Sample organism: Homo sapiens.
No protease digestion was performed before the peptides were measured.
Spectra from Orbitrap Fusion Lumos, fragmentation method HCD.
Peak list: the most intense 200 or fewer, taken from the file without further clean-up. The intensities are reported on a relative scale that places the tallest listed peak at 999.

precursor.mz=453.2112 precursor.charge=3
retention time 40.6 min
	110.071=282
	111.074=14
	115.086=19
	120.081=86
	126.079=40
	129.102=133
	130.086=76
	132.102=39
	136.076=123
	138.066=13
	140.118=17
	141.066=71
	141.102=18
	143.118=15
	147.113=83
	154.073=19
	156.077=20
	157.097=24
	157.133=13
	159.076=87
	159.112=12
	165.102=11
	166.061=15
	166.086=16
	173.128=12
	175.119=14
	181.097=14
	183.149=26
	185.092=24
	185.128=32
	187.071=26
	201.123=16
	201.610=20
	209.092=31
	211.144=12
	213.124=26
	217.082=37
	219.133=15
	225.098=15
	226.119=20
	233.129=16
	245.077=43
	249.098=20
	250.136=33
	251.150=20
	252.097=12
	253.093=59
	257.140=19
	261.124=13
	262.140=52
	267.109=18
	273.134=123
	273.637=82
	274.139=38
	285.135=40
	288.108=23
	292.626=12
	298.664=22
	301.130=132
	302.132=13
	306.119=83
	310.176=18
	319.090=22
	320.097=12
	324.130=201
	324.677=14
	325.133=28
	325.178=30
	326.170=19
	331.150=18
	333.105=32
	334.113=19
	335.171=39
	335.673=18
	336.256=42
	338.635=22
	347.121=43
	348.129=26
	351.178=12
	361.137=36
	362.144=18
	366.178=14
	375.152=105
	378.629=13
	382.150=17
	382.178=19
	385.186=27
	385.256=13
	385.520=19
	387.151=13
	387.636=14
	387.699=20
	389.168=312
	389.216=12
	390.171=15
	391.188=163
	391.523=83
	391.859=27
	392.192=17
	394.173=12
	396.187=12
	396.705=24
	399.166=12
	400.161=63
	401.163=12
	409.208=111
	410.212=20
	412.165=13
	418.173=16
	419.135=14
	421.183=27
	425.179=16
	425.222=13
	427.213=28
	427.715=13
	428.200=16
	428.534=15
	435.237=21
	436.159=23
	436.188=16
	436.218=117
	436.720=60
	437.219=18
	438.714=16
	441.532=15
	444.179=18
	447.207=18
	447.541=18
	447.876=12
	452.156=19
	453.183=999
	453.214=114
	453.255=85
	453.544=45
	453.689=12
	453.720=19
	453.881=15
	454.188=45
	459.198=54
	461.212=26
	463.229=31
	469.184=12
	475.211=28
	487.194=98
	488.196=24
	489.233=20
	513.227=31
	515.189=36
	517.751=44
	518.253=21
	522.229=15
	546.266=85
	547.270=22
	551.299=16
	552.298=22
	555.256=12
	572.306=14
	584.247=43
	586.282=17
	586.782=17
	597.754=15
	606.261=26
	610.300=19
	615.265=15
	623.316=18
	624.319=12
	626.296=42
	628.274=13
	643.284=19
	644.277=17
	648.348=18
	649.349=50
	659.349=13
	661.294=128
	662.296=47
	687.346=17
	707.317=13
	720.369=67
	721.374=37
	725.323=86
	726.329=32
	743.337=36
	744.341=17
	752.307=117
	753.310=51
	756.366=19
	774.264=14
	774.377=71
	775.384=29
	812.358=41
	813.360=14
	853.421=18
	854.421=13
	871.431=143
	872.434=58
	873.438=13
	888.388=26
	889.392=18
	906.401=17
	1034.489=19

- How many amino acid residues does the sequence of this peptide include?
  11 residues.

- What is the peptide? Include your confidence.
  1) GEHYPLDHFDK (almost certain, 99%)

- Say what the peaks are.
  110.071 = H immonium | 111.074 = H immonium isotope | 120.081 = F immonium | 129.102 = y1-H2O | 130.086 = y1-NH3 | 136.076 = Y immonium | 147.113 = y1 | 159.076 = a2 | 183.149 = internal PL-CO | 187.071 = b2 | 211.144 = internal PL | 225.098 = internal DH-CO | 233.129 = internal YP-CO | 249.098 = internal EH-H2O | 253.093 = internal DH | 257.140 = internal HF-CO | 261.124 = internal YP | 262.140 = y2 | 267.109 = internal EH | 273.134 = internal HY-CO | 274.139 = internal HY-CO isotope | 285.135 = internal HF | 292.626 = b5 2+ | 301.130 = internal HY | 302.132 = internal HY isotope | 306.119 = b3-H2O | 324.130 = b3 | 325.133 = b3 isotope | 326.170 = internal PLD | 331.150 = y5 2+ | 366.178 = internal LDH | 391.188 = y9 3+ | 391.523 = y9 3+ isotope | 391.859 = y9 3+ 2nd isotope | 392.192 = y9 3+ 3rd isotope | 400.161 = internal DHF | 401.163 = internal DHF isotope | 409.208 = y3 | 410.212 = y3 isotope | 427.213 = y7-H2O 2+ | 427.715 = y7-H2O 2+ isotope | 436.218 = y7 2+ | 436.720 = y7 2+ isotope | 437.219 = y7 2+ 2nd isotope | 447.207 = precursor-H2O 3+ | 447.541 = precursor-H2O 3+ isotope | 447.876 = precursor-H2O 3+ 2nd isotope | 453.214 = precursor 3+ | 459.198 = a4 | 463.229 = internal PLDH | 469.184 = b4-H2O | 475.211 = b8 2+ | 487.194 = b4 | 488.196 = b4 isotope | 489.233 = internal YPLD | 515.189 = internal DHFD | 517.751 = y8 2+ | 518.253 = y8 2+ isotope | 546.266 = y4 | 547.270 = y4 isotope | 584.247 = b5 | 586.282 = y9 2+ | 586.782 = y9 2+ isotope | 606.261 = b10 2+ | 610.300 = internal PLDHF | 643.284 = y5-H2O | 661.294 = y5 | 662.296 = y5 isotope | 725.323 = internal PLDHFD | 726.329 = internal PLDHFD isotope | 756.366 = y6-H2O | 774.377 = y6 | 775.384 = y6 isotope | 812.358 = b7 | 813.360 = b7 isotope | 853.421 = y7-H2O | 854.421 = y7-H2O isotope | 871.431 = y7 | 872.434 = y7 isotope | 873.438 = y7 2nd isotope | 1034.489 = y8